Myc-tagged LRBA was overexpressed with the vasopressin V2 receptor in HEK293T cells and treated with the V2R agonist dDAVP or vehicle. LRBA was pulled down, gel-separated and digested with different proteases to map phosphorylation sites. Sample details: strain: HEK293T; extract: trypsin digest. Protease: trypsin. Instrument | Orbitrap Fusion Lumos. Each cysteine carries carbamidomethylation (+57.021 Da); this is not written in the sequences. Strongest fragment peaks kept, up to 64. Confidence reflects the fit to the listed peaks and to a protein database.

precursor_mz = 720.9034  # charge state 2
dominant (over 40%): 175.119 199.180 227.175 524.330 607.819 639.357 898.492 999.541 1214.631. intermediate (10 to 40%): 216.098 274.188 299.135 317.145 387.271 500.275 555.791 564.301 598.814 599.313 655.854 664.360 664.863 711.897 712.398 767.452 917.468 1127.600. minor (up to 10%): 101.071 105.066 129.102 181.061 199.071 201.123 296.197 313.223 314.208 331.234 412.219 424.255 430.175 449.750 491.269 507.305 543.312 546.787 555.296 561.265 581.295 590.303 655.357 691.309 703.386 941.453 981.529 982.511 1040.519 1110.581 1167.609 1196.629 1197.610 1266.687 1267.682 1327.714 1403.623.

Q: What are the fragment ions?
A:
ion	m/z
y1	175.12
y2	274.19
y3	387.27
y4	524.33
y5	639.36
y6	767.45
y7	898.49
y7^2	449.75
y8	999.54
y8^2	500.28
y9	1127.60
y9^2	564.30
y10	1214.63
y10^2	607.82
y11	1327.71
y11^2	664.36
b2	227.18
b3	314.21
b5	543.31
b8	917.47
b10	1167.61
b11	1266.69
y4-NH3	507.31
y8-H2O	981.53
y8-NH3	982.51
y8-H2O^2	491.27
y9-NH3	1110.58
y9-H2O^2	555.30
y9-NH3^2	555.79
y10-H2O	1196.63
y10-NH3	1197.61
y10-H2O^2	598.81
y11-H2O^2	655.36
y11-NH3^2	655.85
b3-H2O	296.20
b4-H2O	424.26
a2	199.18
p-H2O^2	711.90
internal LS	201.12
internal SQ	216.10
internal SQT-H2O	299.14
internal SQT	317.15
imm. Q	101.07
y10-H2O^2 iso1	599.31
y11^2 iso1	664.86
p-H2O^2 iso1	712.40
b11 iso1	1267.68

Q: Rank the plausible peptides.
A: LLSQTMKDHLVR
Estimated confidence: firm, 99%